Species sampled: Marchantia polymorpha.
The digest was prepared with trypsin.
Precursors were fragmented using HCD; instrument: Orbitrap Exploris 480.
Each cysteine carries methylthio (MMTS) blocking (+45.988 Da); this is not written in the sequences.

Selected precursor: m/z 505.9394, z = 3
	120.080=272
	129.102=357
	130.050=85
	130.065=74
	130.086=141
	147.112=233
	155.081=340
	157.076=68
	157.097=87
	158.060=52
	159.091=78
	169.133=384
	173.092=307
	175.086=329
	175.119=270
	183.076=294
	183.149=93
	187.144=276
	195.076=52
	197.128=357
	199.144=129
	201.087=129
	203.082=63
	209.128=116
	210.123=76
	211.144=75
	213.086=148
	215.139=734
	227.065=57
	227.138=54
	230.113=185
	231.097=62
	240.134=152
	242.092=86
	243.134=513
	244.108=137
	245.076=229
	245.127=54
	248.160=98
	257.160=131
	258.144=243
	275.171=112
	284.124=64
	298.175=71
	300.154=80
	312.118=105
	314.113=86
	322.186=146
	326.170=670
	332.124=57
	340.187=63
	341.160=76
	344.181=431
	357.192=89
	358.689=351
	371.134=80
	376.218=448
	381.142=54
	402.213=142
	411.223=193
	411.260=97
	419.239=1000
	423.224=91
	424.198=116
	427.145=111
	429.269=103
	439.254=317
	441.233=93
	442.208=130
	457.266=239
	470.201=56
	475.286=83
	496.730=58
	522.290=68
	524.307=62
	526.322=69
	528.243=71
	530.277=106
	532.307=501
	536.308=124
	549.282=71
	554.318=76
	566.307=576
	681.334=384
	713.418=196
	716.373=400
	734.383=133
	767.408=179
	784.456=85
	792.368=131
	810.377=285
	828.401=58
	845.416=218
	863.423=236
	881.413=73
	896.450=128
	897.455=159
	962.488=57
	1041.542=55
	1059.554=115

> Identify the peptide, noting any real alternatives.
IETLPVEW[+15.9949]GVTQK
ID confidence: very likely

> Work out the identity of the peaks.
129.102 y(1)-H2O; 130.086 y(1)-NH3; 147.112 y(1); 159.091 imm W; 215.139 a(2); 243.134 b(2); 257.160 y(2)-H2O; 258.144 y(2)-NH3; 275.171 y(2); 326.170 b(3)-H2O; 344.181 b(3); 358.689 y(6)-H2O++; 376.218 y(3); 411.260 int TLPV; 429.269 a(4); 439.254 b(4)-H2O; 441.233 int ETLP; 457.266 b(4); 475.286 y(4); 526.322 a(5); 528.243 int PVEW[+15.9949]; 530.277 y(9)++; 532.307 y(5); 536.308 b(5)-H2O; 554.318 b(5); 716.373 y(6)-H2O; 734.383 y(6); 845.416 y(7)-H2O; 863.423 y(7); 962.488 y(8); 1059.554 y(9)

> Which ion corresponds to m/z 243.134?
m/z 243.134, ion b(2), the first 2 residues (IE), charge 1+.

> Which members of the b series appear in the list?
b2, b3, b4 and b5.

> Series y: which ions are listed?
y1, y2, y3, y4, y5, y6, y7, y8 and y9.

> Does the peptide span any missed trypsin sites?
Missed sites: 0.